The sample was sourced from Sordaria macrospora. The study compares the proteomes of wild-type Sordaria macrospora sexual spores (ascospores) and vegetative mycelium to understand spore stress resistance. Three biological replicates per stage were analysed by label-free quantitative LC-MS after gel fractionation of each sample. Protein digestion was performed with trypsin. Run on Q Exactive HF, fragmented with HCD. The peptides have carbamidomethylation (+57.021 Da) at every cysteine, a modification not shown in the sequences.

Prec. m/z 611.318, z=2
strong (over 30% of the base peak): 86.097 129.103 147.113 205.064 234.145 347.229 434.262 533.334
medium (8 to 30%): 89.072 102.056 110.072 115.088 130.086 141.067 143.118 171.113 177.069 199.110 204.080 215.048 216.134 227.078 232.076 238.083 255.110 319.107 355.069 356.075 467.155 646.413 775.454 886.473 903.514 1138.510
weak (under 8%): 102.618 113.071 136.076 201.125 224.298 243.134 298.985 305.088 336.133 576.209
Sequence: M[+15.9949]GNQELVSLSK, probability 90%
Modified residues: oxidation on M1
Matched intensity: 73%
Cleavages seen: 9 of 10
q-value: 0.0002
Neutral mass: 1220.621 Da
Peak assignments: {"y(1)+": 147.113, "y(2)+": 234.145, "y(3)+": 347.229, "y(4)+": 434.262, "y(5)+": 533.334, "y(6)+": 646.413, "y(7)+": 775.454, "y(8)+": 903.514, "b(2)+": 205.064, "b(3)+": 319.107, "b(5)+": 576.209, "y(1)-H2O+": 129.103, "y(1)-NH3+": 130.086, "y(2)-H2O+": 216.134, "b(2)-CH4SO+": 141.067, "b(3)-CH4SO+": 255.110, "a(2)+": 177.069, "internal SL": 201.125, "internal EL": 243.134, "imm. L/I": 86.097, "imm. E": 102.056}